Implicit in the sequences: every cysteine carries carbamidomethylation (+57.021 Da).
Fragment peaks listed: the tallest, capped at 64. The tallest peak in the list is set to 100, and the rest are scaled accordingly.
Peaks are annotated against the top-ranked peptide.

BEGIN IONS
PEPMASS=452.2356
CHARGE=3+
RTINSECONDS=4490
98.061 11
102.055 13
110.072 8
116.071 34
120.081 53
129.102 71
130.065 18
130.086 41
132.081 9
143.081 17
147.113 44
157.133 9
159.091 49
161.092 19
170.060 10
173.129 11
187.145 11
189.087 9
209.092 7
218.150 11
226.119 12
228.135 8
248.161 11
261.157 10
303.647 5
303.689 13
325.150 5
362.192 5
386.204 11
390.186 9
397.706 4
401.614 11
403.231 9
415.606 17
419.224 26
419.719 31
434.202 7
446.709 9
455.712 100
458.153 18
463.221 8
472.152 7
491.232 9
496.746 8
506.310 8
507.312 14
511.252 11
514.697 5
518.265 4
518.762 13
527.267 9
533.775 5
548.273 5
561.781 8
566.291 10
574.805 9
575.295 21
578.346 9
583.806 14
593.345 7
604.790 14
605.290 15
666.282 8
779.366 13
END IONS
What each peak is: nothing assigned
Best match: no confident match
Observed mass: 1353.685 Da

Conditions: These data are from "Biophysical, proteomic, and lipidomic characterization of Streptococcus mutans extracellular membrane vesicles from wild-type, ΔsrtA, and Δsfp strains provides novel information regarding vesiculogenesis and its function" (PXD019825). This sample is of Streptococcus mutans serotype C origin. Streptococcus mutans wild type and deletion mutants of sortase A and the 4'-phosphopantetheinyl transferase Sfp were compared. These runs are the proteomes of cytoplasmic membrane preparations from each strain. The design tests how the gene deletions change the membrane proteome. The sample: material: cytoplasmic membrane; medium: Terleckyj defined medium; genotype: wild type. Cleaved with trypsin. Data were collected on Q Exactive HF.